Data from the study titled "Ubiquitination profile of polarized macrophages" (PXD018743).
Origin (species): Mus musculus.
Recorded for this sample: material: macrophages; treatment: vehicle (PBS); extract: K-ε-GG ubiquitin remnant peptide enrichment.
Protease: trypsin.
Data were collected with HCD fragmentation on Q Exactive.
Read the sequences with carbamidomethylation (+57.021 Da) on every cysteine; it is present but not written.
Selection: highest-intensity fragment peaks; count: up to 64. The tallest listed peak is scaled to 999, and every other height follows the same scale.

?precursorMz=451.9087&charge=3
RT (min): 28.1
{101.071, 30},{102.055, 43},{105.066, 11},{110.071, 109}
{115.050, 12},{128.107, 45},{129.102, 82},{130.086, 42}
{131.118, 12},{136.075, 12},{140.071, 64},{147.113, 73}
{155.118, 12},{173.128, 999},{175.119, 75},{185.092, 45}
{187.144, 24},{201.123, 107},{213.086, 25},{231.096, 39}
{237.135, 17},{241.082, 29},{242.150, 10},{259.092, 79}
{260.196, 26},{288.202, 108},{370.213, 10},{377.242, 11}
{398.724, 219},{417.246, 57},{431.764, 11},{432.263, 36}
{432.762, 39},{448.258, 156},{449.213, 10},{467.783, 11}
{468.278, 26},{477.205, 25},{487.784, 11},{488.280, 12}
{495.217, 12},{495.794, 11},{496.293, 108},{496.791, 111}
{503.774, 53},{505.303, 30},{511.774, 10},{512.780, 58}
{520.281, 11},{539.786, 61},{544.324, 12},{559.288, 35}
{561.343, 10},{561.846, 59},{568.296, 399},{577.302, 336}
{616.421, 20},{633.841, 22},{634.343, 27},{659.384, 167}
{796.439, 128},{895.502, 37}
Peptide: SIEEVHK(gg)EIR
Est. probability: 99%
Alternative assignments: none in contention
Modified residues: a diglycine remnant of ubiquitin on K7
Precursor error: -0.4 ppm
Explained intensity: 73%
Cleavages seen: 9 of 9
Protein: Thymidylate kinase (Dtymk, P97930)
Location: 183-192
Species: Mus musculus
Order not fixed by the main ion series: none
Fragment matches:
{101.071, 30} ?,{102.055, 43} imm(E),{105.066, 11} ?,{110.071, 109} imm(H)
{115.050, 12} ?,{128.107, 45} ?,{129.102, 82} ?,{130.086, 42} ?
{131.118, 12} ?,{136.075, 12} ?,{140.071, 64} ?,{147.113, 73} ?
{155.118, 12} ?,{173.128, 999} a2+,{175.119, 75} y1+,{185.092, 45} ?
{187.144, 24} ?,{201.123, 107} b2+,{213.086, 25} ?,{231.096, 39} internal EE-CO
{237.135, 17} internal VH,{241.082, 29} internal EE-H2O,{242.150, 10} ?,{259.092, 79} internal EE
{260.196, 26} ?,{288.202, 108} y2+,{370.213, 10} ?,{377.242, 11} ?
{398.724, 219} y5++,{417.246, 57} y3+,{431.764, 11} ?,{432.263, 36} ?
{432.762, 39} ?,{448.258, 156} y6++,{449.213, 10} ?,{467.783, 11} ?
{468.278, 26} ?,{477.205, 25} ?,{487.784, 11} ?,{488.280, 12} ?
{495.217, 12} internal EEVH,{495.794, 11} ?,{496.293, 108} ?,{496.791, 111} ?
{503.774, 53} y7-H2O++,{505.303, 30} ?,{511.774, 10} ?,{512.780, 58} y7++
{520.281, 11} ?,{539.786, 61} ?,{544.324, 12} ?,{559.288, 35} ?
{561.343, 10} ?,{561.846, 59} ?,{568.296, 399} y8-H2O++,{577.302, 336} y8++
{616.421, 20} ?,{633.841, 22} y9++,{634.343, 27} y9++ iso1,{659.384, 167} y4+
{796.439, 128} y5+,{895.502, 37} y6+